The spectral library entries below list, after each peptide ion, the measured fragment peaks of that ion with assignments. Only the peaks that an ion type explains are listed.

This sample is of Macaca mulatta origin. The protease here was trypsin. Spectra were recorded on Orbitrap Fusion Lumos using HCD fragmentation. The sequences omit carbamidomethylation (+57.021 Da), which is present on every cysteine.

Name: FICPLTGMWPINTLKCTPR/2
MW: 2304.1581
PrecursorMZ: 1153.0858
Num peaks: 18
211.146 8 PL internal
233.166 11 a2
261.160 11 b2
272.171 7 y2
371.177 19 ICP internal
421.191 20 b3
837.915 7 y14++
920.445 9 b8
942.995 30 y16++
989.533 9 y8
1023.014 18 y17++
1182.623 8 y10-NH3
1199.656 100 y10
1385.732 38 y11
1516.780 12 y12
1573.799 46 y13
1674.850 27 y14
1884.978 27 y16
Certainty: 99%

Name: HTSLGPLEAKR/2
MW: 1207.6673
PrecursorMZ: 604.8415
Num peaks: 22
110.071 43 H immonium
175.119 13 y1
211.119 6 a2
221.104 4 b2-H2O
239.114 42 b2
297.157 3 b6++
308.136 2 b3-H2O
326.147 3 b3
357.220 2 y6++
374.254 5 y3
421.222 5 b4-H2O
439.233 3 b4
442.268 3 LEAK internal
496.253 6 b5
536.314 6 y10++
595.838 100 p-H2O++
713.433 10 y6
770.454 22 y7
883.537 10 y8
953.546 4 y9-NH3
970.569 70 y9
1071.617 39 y10
Certainty: 99%